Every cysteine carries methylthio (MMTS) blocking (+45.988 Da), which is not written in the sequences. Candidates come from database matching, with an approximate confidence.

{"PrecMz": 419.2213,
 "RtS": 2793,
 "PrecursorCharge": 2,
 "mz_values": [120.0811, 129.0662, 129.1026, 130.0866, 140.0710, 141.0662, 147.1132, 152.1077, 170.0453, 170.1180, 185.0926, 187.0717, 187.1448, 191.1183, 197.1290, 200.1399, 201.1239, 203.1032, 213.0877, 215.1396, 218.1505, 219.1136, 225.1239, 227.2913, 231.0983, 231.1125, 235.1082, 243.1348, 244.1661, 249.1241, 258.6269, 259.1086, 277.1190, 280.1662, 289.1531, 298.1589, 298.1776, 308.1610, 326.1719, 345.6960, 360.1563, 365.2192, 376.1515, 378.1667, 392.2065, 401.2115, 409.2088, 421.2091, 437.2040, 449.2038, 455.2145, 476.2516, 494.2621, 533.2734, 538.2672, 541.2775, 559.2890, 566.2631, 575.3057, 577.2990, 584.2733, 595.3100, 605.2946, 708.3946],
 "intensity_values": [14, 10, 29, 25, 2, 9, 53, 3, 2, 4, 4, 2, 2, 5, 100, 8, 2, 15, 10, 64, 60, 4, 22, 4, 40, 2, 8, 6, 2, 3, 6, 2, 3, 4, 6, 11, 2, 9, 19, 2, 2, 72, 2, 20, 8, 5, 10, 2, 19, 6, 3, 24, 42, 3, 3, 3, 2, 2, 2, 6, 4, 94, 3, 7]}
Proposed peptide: ELTEFAK (secure, 98%)
PTMs: none | Precursor error: +0.1 ppm | Precursor neutral mass: 836.428 Da | Order not shown by the fragments: none
Peak assignments:
120.0811 Imm-F
129.1026 y1-H2O
130.0866 y1-NH3
147.1132 y1
191.1183 int FA-CO
200.1399 y2-H2O
201.1239 y2-NH3
203.1032 int TE-CO
213.0877 int TE-H2O
215.1396 a2
218.1505 y2
219.1136 int FA
225.1239 b2-H2O
231.0983 int TE
243.1348 b2
249.1241 int EF-CO
259.1086 int EF-H2O
277.1190 int EF
289.1531 y5-H2O^2
298.1589 y5^2
326.1719 b3-H2O
345.6960 y6-H2O^2
360.1563 int TEF-H2O
365.2192 y3
378.1667 int TEF
449.2038 int TEFA
455.2145 b4-H2O
476.2516 y4-H2O
494.2621 y4
577.2990 y5-H2O
595.3100 y5
708.3946 y6

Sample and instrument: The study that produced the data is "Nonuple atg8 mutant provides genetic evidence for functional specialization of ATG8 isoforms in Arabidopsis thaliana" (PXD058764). The sample was taken from Arabidopsis thaliana. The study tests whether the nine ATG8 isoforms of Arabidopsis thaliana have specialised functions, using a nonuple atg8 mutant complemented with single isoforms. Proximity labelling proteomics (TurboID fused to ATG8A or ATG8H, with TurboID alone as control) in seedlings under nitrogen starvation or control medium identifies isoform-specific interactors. Experimental condition: strain: Col-0; material: seedlings, 7-day-old; extract: streptavidin pull-down of biotinylated proteins, on-bead trypsin digest. Enzyme used for proteolysis: trypsin. Setup: Orbitrap Exploris 480, HCD.